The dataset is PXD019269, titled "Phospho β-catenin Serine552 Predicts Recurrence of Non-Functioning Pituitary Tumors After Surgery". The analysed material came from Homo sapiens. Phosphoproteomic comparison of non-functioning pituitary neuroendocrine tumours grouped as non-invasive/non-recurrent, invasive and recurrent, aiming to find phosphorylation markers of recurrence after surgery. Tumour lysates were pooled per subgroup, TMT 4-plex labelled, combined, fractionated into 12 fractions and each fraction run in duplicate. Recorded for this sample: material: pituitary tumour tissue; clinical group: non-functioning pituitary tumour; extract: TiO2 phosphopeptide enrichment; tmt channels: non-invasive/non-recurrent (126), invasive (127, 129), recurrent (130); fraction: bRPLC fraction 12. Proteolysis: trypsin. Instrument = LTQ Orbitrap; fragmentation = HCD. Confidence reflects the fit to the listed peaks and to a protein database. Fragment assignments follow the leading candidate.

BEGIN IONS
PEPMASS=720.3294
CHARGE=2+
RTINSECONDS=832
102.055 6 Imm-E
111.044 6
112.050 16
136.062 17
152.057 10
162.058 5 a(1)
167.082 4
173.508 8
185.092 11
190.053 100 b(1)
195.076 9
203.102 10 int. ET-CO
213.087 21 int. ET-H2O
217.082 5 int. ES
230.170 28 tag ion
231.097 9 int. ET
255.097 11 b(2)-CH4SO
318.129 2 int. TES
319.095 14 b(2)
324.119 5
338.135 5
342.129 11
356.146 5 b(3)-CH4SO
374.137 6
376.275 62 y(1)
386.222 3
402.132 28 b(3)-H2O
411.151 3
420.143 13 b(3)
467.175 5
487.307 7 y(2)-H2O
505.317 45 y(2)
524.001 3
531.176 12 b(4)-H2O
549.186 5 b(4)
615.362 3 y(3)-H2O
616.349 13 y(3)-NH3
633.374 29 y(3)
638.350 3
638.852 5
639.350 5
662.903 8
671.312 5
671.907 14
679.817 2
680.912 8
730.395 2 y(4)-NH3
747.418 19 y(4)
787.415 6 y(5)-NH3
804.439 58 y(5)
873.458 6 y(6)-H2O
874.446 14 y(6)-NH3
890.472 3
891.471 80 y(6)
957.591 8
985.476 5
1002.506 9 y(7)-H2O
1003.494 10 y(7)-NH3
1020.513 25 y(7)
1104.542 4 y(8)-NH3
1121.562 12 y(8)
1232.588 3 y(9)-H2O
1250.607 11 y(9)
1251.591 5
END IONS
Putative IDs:
- [+42.0106]-M[+15.9949]ETESGNQEK[+229.1629] | confident, 99%
PTMs: acetylation on the N-terminus, oxidation on M1 and a TMT 6/10/11-plex tag on K10 | Chemical formula: C54[13C]4H95N14[15N]O25S | Monoisotopic mass: 1438.6449 Da | Mass error: -0.4 ppm | Cleavages seen: 9 of 9 | Organism: Homo sapiens | Stretches of unproven order: none